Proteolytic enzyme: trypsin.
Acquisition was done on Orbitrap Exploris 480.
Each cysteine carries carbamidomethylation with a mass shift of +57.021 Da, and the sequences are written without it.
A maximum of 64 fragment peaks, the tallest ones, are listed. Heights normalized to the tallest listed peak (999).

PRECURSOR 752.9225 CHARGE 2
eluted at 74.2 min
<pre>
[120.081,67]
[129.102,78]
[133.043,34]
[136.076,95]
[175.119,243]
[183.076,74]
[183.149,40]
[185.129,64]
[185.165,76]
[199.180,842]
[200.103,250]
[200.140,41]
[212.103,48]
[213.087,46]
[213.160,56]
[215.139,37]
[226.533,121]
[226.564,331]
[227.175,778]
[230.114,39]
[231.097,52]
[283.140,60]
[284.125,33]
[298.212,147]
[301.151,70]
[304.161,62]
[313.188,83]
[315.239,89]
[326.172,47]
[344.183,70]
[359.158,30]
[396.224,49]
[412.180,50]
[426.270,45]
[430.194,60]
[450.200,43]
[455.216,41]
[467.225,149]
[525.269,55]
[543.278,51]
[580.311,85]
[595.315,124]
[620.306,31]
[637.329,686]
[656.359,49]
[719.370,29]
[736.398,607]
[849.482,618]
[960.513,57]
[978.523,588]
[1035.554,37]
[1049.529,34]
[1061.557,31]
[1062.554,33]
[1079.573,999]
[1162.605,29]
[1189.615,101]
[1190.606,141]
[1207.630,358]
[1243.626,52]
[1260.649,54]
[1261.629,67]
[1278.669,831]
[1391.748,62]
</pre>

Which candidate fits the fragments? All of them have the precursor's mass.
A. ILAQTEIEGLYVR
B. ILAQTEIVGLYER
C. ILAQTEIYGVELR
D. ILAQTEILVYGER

The answer is B.

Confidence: firm
Ions assigned:
y1 175.119
y2 304.161
y3 467.225
y4 580.311
y5 637.329
y6 736.398
y7 849.482
y8 978.523
y9 1079.573
y10 1207.630
y11 1278.669
y12 1391.748
b2 227.175
b3 298.212
b4 426.270
b6 656.359
y3-NH3 450.200
y5-NH3 620.306
y6-NH3 719.370
y8-H2O 960.513
y9-H2O 1061.557
y9-NH3 1062.554
y10-H2O 1189.615
y10-NH3 1190.606
y10-H2O(2+) 595.315
y11-H2O 1260.649
a2 199.180
int LA 185.129
int IV-CO 185.165
int AQ 200.103
int QT-H2O 212.103
int TE-H2O 213.087
int IV 213.160
int QT 230.114
int TE 231.097
int AQT-H2O 283.140
int AQT 301.151
int LAQ 313.188
int TEI-H2O 326.172
int TEI 344.183
int QTE 359.158
int AQTE 430.194
imm. Y 136.076